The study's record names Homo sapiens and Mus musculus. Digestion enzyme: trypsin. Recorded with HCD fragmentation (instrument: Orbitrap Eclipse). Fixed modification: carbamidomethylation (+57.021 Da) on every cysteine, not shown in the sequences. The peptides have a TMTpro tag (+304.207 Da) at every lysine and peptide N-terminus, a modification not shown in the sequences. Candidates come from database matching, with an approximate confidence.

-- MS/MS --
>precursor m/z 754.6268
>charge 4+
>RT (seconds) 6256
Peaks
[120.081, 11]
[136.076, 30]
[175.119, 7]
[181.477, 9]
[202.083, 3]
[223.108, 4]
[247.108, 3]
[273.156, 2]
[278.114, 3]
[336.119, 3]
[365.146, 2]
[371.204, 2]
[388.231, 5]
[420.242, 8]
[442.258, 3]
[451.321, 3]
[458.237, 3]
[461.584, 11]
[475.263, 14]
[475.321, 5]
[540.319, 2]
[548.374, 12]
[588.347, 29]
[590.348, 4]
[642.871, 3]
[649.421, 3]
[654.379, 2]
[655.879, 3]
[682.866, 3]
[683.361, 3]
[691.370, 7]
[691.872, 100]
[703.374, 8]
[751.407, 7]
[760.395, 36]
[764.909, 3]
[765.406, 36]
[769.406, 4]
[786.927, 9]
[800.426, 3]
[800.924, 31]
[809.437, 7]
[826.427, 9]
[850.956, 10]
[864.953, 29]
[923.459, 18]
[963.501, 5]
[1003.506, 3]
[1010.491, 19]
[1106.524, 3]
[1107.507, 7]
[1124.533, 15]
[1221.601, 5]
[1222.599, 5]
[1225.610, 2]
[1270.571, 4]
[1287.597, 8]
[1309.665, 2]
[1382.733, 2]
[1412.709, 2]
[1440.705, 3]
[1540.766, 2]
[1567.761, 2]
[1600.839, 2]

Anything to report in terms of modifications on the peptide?
Affirmative: deamidation on N1.

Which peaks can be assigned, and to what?
b10^2	691.87
y8	760.40
b11^2	765.41
b12^2	800.92
imm. Y	136.08
y6	588.35
b13^2	864.95
y10	1010.49
y9	923.46
y11	1124.53
y5	475.26
b10^3	461.58
imm. F	120.08
b1	420.24
y12	1287.60
y7	703.37
y1	175.12
y11-17	1107.51
y4	388.23
y12-17	1270.57
b3	590.35
b5^2	442.26
b10-17^2	683.36
NS internal	202.08
y5-17	458.24
b15^2	1003.51
b10-18^2	682.87
YGD internal	336.12
y11-18	1106.52
YN internal	278.11
b10	1382.73
y4-17	371.20
b7^2	540.32
YNS internal	365.15
b12	1600.84

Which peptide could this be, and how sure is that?
N[Deamidated]GLHRPVSTDFAQYNSYGDISGGVR
Estimated probability: 99%

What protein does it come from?
Actin-binding LIM protein 1 (Ablim1, Q8K4G5, Mus musculus), residues 745 to 769.

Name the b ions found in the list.
b1, b3, b5, b7, b10, b11, b12, b13 and b15.

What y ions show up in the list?
y1, y4, y5, y6, y7, y8, y9, y10, y11 and y12.